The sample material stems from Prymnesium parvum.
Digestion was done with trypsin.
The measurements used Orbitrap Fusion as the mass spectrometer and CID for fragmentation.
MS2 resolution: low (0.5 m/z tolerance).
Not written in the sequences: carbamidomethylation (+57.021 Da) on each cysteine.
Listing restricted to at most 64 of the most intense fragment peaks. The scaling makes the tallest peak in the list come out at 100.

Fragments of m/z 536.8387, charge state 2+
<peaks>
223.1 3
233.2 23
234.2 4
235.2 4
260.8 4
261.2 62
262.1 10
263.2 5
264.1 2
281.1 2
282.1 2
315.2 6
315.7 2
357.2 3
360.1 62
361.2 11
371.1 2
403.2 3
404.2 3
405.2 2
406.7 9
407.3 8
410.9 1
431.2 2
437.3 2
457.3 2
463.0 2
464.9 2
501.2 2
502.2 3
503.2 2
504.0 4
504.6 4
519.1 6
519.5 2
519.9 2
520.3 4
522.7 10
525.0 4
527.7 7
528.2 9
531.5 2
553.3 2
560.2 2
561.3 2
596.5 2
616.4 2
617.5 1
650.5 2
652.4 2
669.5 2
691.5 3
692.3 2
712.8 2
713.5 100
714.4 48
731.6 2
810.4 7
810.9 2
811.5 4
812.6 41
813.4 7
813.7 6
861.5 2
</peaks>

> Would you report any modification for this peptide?
No.

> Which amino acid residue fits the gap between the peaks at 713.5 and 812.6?
They sit 99.1 apart, and that matches valine (V) (residue mass 99.1).

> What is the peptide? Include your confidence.
1. IFVPIVGTVK	0.99

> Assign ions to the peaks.
233.2: a(2); 261.2: b(2); 360.1: b(3); 361.2: b(3) 13C; 404.2: y(4); 406.7: y(8)++; 713.5: y(7); 714.4: y(7) 13C; 812.6: y(8); 813.4: y(8) 13C

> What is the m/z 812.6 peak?
m/z 812.6 = y(8); the last 8 residues (VPIVGTVK), charge 1+.